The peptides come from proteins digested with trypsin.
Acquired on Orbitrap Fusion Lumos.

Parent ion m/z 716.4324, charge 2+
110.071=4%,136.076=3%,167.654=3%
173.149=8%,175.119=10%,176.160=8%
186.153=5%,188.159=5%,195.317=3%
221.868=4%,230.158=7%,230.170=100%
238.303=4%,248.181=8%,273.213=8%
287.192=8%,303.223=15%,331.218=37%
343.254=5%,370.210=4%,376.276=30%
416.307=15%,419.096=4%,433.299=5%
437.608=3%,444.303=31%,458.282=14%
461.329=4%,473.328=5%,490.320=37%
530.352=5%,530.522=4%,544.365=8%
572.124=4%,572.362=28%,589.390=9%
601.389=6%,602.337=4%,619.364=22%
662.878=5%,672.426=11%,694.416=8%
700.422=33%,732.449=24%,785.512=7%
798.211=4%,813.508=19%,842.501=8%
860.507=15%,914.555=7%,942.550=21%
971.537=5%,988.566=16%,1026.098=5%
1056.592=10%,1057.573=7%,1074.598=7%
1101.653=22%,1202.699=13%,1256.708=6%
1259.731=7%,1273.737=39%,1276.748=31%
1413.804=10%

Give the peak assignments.
230.170 [cleaved tag], 303.223 [a1+], 331.218 [b1+], 370.210 [internal LQQ], 376.276 [y1+], 416.307 [a2+], 444.303 [b2+], 490.320 [y2+], 544.365 [a3+], 572.362 [b3+], 602.337 [y3-NH3+], 619.364 [y3+], 672.426 [a4+], 700.422 [b4+], 732.449 [y4+], 785.512 [a5+], 813.508 [b5+], 842.501 [y5-H2O+], 860.507 [y5+], 914.555 [a6+], 942.550 [b6+], 971.537 [y6-NH3+], 988.566 [y6+], 1056.592 [b7+], 1101.653 [y7+]

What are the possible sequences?
[TMT6plex]-TLQQLENK[TMT6plex] (confident)

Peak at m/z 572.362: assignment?
The signal at m/z 572.362 corresponds to b3+, namely the first 3 residues (TLQ), charge 1+.

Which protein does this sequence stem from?
Eukaryotic translation initiation factor 5B (A0A8C0NUI3), residues 454 to 461 (shared; other genes: 1).

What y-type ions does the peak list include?
y1, y2, y3, y4, y5, y6 and y7.

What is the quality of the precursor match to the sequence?
+0.3 ppm, based on a calculated m/z of 716.4322.